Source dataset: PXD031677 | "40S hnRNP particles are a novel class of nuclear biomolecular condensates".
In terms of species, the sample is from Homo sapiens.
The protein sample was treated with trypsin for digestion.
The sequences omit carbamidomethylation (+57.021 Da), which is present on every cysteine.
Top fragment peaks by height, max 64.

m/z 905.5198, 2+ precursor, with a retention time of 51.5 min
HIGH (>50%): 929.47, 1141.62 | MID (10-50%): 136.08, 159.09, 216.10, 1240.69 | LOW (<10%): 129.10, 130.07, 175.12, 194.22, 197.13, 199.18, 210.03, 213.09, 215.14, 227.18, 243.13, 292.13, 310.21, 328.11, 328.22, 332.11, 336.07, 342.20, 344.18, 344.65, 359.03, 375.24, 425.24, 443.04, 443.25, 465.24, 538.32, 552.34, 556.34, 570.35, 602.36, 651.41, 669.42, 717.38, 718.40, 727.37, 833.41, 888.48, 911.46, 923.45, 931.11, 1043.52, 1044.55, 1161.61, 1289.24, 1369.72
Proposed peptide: LLTLEVPGVTESRPSVL, probability 0.90
Molecular formula: C81H140N20O26
Precursor mass error: +0.2 ppm
Source protein: Helicase MOV-10 (MOV10, Q9HCE1)
Protein positions: 376-392
Protein's organism: Homo sapiens
Residues the ladder does not order: P7-V9, T10-L17
Matched peaks: 199.18 [a2], 227.18 [b2], 310.21 [b3-H2O], 328.22 [b3], 342.20 [int. LEV], 344.18 [int. TLE], 443.25 [int. TLEV], 552.34 [b5-H2O], 570.35 [b5], 651.41 [b6-H2O], 669.42 [b6], 888.48 [y8], 1141.62 [y11], 1240.69 [y12], 1369.72 [y13]